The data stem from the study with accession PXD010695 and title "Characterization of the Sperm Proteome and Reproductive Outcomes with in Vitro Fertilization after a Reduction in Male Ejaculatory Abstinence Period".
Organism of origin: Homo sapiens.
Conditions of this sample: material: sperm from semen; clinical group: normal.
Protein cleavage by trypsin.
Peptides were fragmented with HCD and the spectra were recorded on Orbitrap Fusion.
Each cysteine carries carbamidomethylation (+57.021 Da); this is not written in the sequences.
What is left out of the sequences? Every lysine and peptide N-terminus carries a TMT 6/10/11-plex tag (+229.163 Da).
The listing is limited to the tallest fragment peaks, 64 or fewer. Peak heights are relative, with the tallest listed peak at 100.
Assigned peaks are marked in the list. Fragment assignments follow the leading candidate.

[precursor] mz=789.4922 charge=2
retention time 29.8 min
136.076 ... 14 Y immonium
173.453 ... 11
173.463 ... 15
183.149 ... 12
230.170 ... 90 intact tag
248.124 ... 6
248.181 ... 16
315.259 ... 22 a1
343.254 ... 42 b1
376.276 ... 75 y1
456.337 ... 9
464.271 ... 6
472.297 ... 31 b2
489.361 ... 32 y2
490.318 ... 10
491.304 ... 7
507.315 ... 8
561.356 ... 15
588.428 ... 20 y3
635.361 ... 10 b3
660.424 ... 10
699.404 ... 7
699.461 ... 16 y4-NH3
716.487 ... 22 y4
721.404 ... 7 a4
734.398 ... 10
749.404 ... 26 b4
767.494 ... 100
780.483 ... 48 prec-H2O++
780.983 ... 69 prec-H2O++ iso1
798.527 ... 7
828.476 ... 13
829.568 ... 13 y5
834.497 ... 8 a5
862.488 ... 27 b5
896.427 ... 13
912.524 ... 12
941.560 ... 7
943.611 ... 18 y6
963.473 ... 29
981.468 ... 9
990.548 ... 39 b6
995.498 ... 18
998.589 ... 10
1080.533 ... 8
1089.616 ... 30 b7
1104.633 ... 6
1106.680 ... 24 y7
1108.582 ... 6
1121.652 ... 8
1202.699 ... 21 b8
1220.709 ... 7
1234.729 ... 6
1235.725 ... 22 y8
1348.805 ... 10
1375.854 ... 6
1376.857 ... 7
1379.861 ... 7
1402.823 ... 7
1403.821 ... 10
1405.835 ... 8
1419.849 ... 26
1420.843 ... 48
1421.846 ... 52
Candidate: LEYNLQVLK, probable, 90%
PTMs: only the fixed ones | Matched intensity: 55% | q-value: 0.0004 | Protein: Dynein regulatory complex protein 1 (DRC1, Q96MC2) | Residues whose order the peaks leave open: none